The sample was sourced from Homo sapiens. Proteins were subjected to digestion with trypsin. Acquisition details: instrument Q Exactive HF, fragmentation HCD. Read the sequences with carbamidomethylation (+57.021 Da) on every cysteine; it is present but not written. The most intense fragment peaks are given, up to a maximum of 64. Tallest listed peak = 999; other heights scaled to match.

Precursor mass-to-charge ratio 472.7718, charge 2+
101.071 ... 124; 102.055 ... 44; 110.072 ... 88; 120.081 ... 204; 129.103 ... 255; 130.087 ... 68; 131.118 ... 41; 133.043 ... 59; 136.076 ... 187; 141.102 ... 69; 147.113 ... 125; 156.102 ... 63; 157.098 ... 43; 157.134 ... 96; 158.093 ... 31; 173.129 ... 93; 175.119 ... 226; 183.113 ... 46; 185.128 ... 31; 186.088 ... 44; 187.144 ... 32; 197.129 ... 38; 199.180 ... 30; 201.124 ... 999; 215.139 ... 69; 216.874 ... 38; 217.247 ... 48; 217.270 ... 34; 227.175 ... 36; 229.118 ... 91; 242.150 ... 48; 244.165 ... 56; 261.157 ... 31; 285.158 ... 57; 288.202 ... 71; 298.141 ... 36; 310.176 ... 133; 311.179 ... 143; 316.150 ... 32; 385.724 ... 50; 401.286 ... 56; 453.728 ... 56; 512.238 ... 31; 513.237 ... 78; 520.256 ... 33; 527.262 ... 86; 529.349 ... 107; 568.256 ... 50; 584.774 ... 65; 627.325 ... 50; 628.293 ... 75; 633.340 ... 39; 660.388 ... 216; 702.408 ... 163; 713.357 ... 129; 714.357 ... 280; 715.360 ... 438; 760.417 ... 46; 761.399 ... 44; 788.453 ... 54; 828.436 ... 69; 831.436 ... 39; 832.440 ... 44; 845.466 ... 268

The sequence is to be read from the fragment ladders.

Precursor at m/z 472.7718 and 2+, hence neutral mass 943.529 Da.

y-ion ladder, read starting at the C-terminus, from H2O plus a proton (19.018):
y1 175.119: +156.101 = R
y2 288.202: +113.083 = L/I
y3 401.286: +113.084 = L/I
y4 529.349: +128.063 = Q
y5 660.388: +131.039 = M
y6 788.453: +128.065 = Q
y7 845.466: +57.013 = G
Delta mass, final y ion to intact peptide (MH+): 99.07 = V

We read the b series from the N-terminus, starting from a proton (1.007):
b ion 157.098: +156.091 = possibly R, or G + V
b ion 285.158: +128.060 = Q

VGQMQILR matches; calculated mass 943.527 Da. The steps do not tell L from I, so the letters chosen there are not shown by the ladders.

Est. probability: 0.99
Peak identities:
mz,ion
101.071,imm(Q)
129.103,a2
157.098,b2
158.093,y1-NH3
175.119,y1
285.158,b3
288.202,y2
401.286,y3
529.349,y4
660.388,y5
788.453,y6
828.436,y7-NH3
845.466,y7